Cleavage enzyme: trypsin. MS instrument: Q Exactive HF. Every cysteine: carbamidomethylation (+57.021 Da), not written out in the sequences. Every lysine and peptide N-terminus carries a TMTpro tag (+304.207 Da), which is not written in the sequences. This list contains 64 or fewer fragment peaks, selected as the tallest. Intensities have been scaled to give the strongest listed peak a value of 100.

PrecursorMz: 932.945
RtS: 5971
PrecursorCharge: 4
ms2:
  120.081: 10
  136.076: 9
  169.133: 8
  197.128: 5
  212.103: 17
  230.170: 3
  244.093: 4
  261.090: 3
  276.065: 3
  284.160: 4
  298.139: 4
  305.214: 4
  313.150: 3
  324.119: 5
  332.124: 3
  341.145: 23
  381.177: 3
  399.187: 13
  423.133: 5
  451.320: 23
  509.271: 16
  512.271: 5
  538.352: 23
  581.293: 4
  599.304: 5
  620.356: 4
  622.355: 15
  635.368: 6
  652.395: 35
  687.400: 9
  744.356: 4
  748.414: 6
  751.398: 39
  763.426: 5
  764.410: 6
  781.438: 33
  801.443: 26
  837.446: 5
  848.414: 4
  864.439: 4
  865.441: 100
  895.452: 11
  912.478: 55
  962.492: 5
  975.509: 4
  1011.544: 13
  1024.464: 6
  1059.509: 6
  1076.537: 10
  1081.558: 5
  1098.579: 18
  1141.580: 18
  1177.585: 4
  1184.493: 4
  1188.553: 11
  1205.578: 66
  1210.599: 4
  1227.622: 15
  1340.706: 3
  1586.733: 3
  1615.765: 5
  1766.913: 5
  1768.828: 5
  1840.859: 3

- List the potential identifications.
  1. GM[Oxidation]LENPNEPVSDLSYFDCIESVMENSK, confident, 99%

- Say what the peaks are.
  865.44 -> b5 | 1205.58 -> b8 | 912.48 -> y5 | 751.40 -> b4 | 652.40 -> y3 | 781.44 -> y4 | 801.44 -> b5-CH4SO | 538.35 -> y2 | 451.32 -> y1 | 341.15 -> ENP internal | 1098.58 -> y7 | 1141.58 -> b8-CH4SO | 212.10 -> NP internal | 509.27 -> b2 | 622.36 -> b3 | 1227.62 -> y8 | 1011.54 -> y6 | 399.19 -> PVSD internal | 1188.55 -> b8-NH3 | 895.45 -> y5-NH3 | 1076.54 -> b7 | 120.08 -> Imm-F | 136.08 -> Imm-Y | 687.40 -> b4-CH4SO | 169.13 -> PV-CO internal | 764.41 -> y4-NH3 | 635.37 -> y3-NH3 | 1059.51 -> b7-NH3 | 512.27 -> PVSDL internal | 837.45 -> a5 | 1615.77 -> y11 | 599.30 -> PVSDLS internal | 1081.56 -> y7-NH3 | 423.13 -> FDC internal | 197.13 -> PV internal | 763.43 -> y4-H2O | 962.49 -> b6 | 1177.59 -> a8 | 284.16 -> PVS internal | 848.41 -> b5-NH3 | 305.21 -> intact tag | 244.09 -> EN internal | 1210.60 -> y8-NH3 | 261.09 -> ME internal | 1586.73 -> b12-NH3 | 276.07 -> DC internal | 1340.71 -> y9

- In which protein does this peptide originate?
  Talin 2 (Tln2, D3ZA84), residues 1379 to 1405; the same sequence is also encoded elsewhere (other genes: 1).

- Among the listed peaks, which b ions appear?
  b2, b3, b4, b5, b6, b7 and b8.

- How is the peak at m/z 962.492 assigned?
  The ion b6 accounts for m/z 962.492: the first 6 residues (GMLENP), charge 1+.

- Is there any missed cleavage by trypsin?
  No missed cleavages.